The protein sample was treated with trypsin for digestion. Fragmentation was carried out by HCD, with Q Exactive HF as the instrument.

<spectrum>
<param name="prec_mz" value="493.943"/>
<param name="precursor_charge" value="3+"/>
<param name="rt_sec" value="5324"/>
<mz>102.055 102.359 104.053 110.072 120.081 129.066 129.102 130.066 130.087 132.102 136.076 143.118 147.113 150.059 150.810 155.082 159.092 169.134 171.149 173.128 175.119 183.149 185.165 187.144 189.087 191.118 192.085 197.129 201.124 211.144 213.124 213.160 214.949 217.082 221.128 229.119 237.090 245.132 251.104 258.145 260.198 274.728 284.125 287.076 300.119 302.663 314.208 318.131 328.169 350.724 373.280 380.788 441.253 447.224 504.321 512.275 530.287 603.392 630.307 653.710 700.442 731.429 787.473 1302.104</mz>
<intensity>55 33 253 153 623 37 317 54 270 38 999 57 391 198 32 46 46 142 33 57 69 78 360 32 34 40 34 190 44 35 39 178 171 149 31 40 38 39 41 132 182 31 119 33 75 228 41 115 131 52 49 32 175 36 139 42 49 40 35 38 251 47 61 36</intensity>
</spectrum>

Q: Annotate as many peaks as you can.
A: y1 +K 147.113; y2 +I 260.198; y3 +L 373.280; y3^2 187.144; y4 +M 504.321; y5 +V 603.392; y6 +P 700.442; y6^2 350.724; y7 +S 787.473; b2 +LV 213.160; b3 +T 314.208; b5 +DT 530.287; y1-18 129.102; y1-17 130.087; b5-18 512.275; a2 185.165; internal PV-28 169.134; internal VT-28 173.128; internal TD-28 189.087; internal PV 197.129; internal VT 201.124; internal TD 217.082; internal ML 245.132; internal YS 251.104; internal TDT-18 300.119; internal TDT 318.131; internal PVM 328.169; internal PVML 441.253; internal YSPV 447.224; imm M 104.053; imm Y 136.076

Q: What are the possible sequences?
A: LVTDTYSPVMLIK (very high)

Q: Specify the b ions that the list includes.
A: b2, b3 and b5.